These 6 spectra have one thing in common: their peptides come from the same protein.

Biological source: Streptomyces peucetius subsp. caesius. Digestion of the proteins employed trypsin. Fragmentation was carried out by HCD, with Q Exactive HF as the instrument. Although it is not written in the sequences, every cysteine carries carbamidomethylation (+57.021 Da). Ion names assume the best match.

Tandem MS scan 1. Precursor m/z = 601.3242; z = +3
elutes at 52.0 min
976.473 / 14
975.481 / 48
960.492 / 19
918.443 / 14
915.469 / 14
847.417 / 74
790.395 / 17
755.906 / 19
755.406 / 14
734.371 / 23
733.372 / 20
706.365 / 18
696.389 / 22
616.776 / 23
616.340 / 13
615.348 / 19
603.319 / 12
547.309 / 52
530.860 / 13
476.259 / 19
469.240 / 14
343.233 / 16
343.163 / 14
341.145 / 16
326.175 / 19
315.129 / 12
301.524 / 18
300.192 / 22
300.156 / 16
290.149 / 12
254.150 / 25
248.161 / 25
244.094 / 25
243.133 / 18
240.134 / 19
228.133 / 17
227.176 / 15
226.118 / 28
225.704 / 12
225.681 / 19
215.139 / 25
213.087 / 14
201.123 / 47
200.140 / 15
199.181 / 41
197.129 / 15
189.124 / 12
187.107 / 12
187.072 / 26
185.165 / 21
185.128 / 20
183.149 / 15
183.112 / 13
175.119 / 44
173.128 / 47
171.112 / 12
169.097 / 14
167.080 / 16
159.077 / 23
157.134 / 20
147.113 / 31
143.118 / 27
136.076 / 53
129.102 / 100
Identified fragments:
147.113	y1 +K
248.161	y2 +T
547.309	y5 +GEI
733.372	y7 +GE
790.395	y8 +G
847.417	y9 +G
975.481	y11 +GA
185.128	b2 +LA
129.102	y1-18
343.233	y3-18
254.150	b3-18
696.389	b7-18
157.134	a2
244.094	GGE internal
300.156	GEI internal
300.192	SVL internal
Best hit: LASVLETLGAGGGEGEITK (prob. 99%)

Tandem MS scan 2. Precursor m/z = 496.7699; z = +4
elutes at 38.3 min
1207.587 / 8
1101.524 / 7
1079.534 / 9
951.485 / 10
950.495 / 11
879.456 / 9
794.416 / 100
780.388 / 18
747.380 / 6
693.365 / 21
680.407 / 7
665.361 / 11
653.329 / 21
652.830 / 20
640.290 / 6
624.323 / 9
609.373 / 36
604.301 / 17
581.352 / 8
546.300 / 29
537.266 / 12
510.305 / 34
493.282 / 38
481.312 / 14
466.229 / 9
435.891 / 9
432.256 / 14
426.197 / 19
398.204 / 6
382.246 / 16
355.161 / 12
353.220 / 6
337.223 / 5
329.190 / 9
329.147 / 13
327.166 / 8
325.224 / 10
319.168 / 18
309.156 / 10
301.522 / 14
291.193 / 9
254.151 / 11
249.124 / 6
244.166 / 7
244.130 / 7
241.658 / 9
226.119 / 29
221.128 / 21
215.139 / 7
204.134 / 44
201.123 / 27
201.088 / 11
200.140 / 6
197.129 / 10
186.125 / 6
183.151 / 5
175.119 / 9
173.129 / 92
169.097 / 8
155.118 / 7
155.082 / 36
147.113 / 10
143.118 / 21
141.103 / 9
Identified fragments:
147.113	y1 +K
204.134	y2 +G
466.229	y4 +FD
537.266	y5 +A
665.361	y6 +K
780.388	y7 +D
879.456	y8 +V
950.495	y9 +A
1079.534	y10 +E
1207.587	y12 +GA
604.301	y12^2
652.830	y13^2 +P
510.305	b6
609.373	b7 +V
680.407	b8 +A
186.125	y2-18
493.282	b6-17
226.119	APG internal
254.151	GPV internal
329.147	GAEA internal
353.220	GPVV internal
355.161	PGAE internal
382.246	KGPV internal
426.197	PGAEA internal
653.329	y13^2 M+1
Best hit: GAKGPVVAPGAEAVDKAFDGK (prob. 99%)

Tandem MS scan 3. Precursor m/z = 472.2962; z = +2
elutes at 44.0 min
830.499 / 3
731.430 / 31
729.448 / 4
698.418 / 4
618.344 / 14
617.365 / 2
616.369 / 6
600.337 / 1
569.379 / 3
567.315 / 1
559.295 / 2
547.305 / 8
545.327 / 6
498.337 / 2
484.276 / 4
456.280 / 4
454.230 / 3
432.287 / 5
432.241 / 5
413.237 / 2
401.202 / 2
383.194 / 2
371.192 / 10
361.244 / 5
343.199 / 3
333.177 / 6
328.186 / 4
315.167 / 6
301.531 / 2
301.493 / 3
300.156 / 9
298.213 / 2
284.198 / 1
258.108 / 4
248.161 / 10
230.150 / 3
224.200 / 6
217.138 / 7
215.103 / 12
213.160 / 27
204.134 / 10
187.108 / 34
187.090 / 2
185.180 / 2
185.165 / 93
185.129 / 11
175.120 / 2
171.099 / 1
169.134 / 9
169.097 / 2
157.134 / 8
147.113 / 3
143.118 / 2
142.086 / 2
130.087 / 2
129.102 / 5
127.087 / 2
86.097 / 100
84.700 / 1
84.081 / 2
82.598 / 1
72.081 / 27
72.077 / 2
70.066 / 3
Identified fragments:
147.113	y1 +K
248.161	y2 +T
361.244	y3 +L
432.287	y4 +A
547.305	y5 +D
618.344	y6 +A
731.430	y7 +L
830.499	y8 +V
213.160	b2 +LV
129.102	y1-18
130.087	y1-17
230.150	y2-18
600.337	y6-18
185.165	a2
157.134	LA-28 internal
185.129	LA internal
258.108	ADA internal
284.198	VLA internal
300.156	LAD internal
371.192	LADA internal
401.202	DALT internal
72.081	Imm-V
84.081	Imm-K-17
86.097	Imm-L/I
Best hit: LVLADALTK (prob. 99%)

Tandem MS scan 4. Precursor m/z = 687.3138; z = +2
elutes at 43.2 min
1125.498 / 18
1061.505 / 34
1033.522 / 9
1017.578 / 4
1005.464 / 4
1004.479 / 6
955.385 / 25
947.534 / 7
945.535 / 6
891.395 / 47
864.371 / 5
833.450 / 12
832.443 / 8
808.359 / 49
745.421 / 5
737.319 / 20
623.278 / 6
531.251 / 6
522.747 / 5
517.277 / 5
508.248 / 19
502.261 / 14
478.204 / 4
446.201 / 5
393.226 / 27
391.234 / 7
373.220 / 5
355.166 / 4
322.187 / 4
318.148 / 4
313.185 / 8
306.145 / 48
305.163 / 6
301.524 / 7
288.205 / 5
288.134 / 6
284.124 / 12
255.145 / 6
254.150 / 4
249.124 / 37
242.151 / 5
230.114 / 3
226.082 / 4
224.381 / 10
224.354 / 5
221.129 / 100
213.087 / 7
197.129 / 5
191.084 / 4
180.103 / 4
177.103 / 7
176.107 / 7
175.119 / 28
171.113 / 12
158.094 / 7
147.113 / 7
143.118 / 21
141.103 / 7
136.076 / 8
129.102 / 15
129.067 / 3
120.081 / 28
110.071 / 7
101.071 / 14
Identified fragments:
175.119	y1 +R
322.187	y2 +F
393.226	y3 +A
508.248	y4 +D
623.278	y5 +D
737.319	y6 +N
808.359	y7 +A
955.385	y8 +M[Oxidation]
478.204	y8^2
1125.498	y10 +GI
249.124	b2 +TF
306.145	b3 +G
158.094	y1-17
305.163	y2-17
891.395	y8-64
446.201	y8-64^2
1004.479	y9-64
1061.505	y10-64
288.134	b3-18
221.129	a2
143.118	GI-28 internal
171.113	GI internal
318.148	GIM[Oxidation] internal
120.081	Imm-F
Best hit: TFGIM[Oxidation]ANDDAFR (prob. 99%)

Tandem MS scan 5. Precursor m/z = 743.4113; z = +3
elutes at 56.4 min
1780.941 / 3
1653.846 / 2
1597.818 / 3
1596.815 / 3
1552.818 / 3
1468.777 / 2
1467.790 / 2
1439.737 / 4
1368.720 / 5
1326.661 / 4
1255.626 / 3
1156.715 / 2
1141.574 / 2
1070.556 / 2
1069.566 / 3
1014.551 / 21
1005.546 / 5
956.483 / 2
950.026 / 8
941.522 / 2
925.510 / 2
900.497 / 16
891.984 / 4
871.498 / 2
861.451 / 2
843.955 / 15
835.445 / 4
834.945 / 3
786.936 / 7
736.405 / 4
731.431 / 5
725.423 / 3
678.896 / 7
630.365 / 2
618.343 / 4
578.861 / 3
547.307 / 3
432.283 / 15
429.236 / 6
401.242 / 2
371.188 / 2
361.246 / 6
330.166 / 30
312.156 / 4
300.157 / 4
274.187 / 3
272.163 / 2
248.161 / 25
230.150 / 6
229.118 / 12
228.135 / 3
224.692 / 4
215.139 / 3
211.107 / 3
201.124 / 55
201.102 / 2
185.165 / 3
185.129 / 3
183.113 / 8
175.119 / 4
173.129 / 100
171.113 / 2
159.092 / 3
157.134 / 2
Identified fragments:
248.161	y2 +TK
361.246	y3 +L
432.283	y4 +A
547.307	y5 +D
618.343	y6 +A
731.431	y7 +L
1156.715	y11
578.861	y11^2
678.896	y13^2 +AE
736.405	y14^2 +D
786.936	y15^2 +T
843.955	y16^2 +N
900.497	y17^2 +L
950.026	y18^2 +V
1014.551	y19^2 +E
201.124	b2 +TV
330.166	b3 +E
429.236	b4 +V
230.150	y2-18
834.945	y16-18^2
835.445	y16-17^2
891.984	y17-17^2
941.522	y18-17^2
1005.546	y19-18^2
183.113	b2-18
312.156	b3-18
173.129	a2
401.242	a4
157.134	LA-28 internal
185.129	LA internal
211.107	VE-18 internal
215.139	LT internal
228.135	LN internal
229.118	VE internal
300.157	LAD internal
Best hit: TVEVLNTDAEGRLVLADALTK (prob. 99%)

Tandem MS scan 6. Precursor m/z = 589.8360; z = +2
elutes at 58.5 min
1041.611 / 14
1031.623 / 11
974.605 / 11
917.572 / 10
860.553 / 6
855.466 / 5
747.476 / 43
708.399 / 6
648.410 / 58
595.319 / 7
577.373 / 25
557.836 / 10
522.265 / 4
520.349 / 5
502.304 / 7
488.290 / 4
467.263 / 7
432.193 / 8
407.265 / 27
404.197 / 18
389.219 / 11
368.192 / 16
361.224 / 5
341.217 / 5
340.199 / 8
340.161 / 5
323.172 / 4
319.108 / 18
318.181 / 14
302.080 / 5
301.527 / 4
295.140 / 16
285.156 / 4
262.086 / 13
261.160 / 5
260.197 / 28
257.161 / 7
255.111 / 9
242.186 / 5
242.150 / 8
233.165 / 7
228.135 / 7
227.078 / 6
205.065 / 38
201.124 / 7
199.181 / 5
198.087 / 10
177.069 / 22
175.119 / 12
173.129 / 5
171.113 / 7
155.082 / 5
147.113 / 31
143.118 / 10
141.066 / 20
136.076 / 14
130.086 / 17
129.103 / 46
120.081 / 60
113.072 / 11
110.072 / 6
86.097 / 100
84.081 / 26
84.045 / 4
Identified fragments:
147.113	y1 +K
260.197	y2 +L
407.265	y3 +F
520.349	y4 +L
577.373	y5 +G
648.410	y6 +A
747.476	y7 +V
974.605	y10 +GGL
1031.623	y11 +G
205.065	b2 +M[Oxidation]G
262.086	b3 +G
319.108	b4 +G
432.193	b5 +L
129.103	y1-18
130.086	y1-17
242.186	y2-18
141.066	b2-64
198.087	b3-64
255.111	b4-64
368.192	b5-64
467.263	b6-64
595.319	b8-64
177.069	a2
404.197	a5
557.836	precursor-64^2
143.118	GL-28 internal
171.113	GL internal
228.135	GGL internal
233.165	LF-28 internal
242.150	AGL internal
261.160	LF internal
285.156	GGGL internal
318.181	GLF internal
341.217	GLVA internal
389.219	AGLF internal
84.081	Imm-K-17
86.097	Imm-L/I
120.081	Imm-F
Best hit: M[Oxidation]GGGLVAGLFLK (prob. 99%)

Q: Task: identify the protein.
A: Probable cytosol aminopeptidase (pepA, A0ABY6I793).

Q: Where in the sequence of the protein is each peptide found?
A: GAKGPVVAPGAEAVDKAFDGK (26-46), LASVLETLGAGGGEGEITK (47-65), TVEVLNTDAEGRLVLADALTK (340-360), LVLADALTK (352-360), TFGIMANDDAFR (387-398), MGGGLVAGLFLK (439-450).

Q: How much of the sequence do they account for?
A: In residues: 85 of 503, or 17%.